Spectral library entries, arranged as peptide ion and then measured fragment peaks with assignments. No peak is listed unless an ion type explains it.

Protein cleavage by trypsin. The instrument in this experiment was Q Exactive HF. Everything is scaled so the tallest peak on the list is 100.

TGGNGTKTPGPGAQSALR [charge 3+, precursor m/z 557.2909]
953.519|100 "y_10";
175.119|80 "y_1";
159.076|64 "b_2";
702.388|62 "y_7";
446.272|47 "y_4";
155.081|39 "PG internal";
799.436|38 "y_8";
131.082|34 "a_2";
856.456|32 "y_9";
645.365|31 "y_6";
574.330|27 "y_5";
216.097|22 "b_3";
400.227|21 "y_8²⁺";
1054.566|17 "y_11";
199.107|16 "TP internal"
P(correct): 0.99

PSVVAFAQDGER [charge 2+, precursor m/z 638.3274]
185.092|100 "b_2";
361.183|96 "y_3";
120.081|96 "Imm-F";
266.151|95 "b_3-H2O";
893.418|85 "y_8";
167.081|83 "b_2-H2O";
175.119|77 "y_1";
284.160|74 "b_3";
992.473|49 "y_9";
822.370|49 "y_7";
157.096|38 "a_2";
675.299|33 "y_6";
171.113|28 "VA internal";
187.108|27 "SV internal";
158.092|23 "y_1-NH3";
1178.562|19 "y_11";
187.071|16 "GE internal";
143.118|15 "VA-CO internal";
159.076|14 "GE-CO internal"
P(correct): 0.90